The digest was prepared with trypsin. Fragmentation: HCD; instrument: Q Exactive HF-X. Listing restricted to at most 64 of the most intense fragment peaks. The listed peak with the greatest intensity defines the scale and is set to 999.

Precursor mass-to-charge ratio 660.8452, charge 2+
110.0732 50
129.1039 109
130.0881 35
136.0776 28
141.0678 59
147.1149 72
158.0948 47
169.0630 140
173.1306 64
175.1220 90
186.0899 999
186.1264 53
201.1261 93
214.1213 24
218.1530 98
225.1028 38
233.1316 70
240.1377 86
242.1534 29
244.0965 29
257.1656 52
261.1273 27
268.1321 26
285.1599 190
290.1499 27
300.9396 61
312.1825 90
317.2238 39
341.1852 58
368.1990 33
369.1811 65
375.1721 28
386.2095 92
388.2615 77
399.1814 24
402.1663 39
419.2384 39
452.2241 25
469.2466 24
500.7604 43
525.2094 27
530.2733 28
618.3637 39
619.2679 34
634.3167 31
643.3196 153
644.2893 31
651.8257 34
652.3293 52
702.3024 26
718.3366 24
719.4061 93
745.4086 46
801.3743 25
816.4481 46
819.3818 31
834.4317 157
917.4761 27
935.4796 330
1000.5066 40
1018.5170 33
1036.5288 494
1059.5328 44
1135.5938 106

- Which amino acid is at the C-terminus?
  Lysine, written K.

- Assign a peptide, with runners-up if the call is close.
  1) ANVTTDTTEAVAK (0.99)

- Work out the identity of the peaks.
  - 147.1149: y1
- 218.1530: y2
- 317.2238: y3
- 388.2615: y4
- 719.4061: y7
- 834.4317: y8
- 935.4796: y9
- 1036.5288: y10
- 1135.5938: y11
- 186.0899: b2
- 285.1599: b3
- 386.2095: b4
- 129.1039: y1-18
- 130.0881: y1-17
- 201.1261: y2-17
- 917.4761: y9-18
- 1018.5170: y10-18
- 169.0630: b2-17
- 268.1321: b3-17
- 368.1990: b4-18
- 369.1811: b4-17
- 469.2466: b5-18
- 158.0948: a2
- 257.1656: a3
- 652.3293: precursor-17(2+)
- 186.1264: NV-28 internal
- 214.1213: NV internal
- 242.1534: AVA internal

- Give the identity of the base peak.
  The ion at m/z 186.0899 is b2, corresponding to the first 2 residues (AN), charge 1+.

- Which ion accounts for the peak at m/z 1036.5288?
  Ion: y10. m/z: 1036.5288. Corresponds to the last 10 residues (TTDTTEAVAK), charge 1+.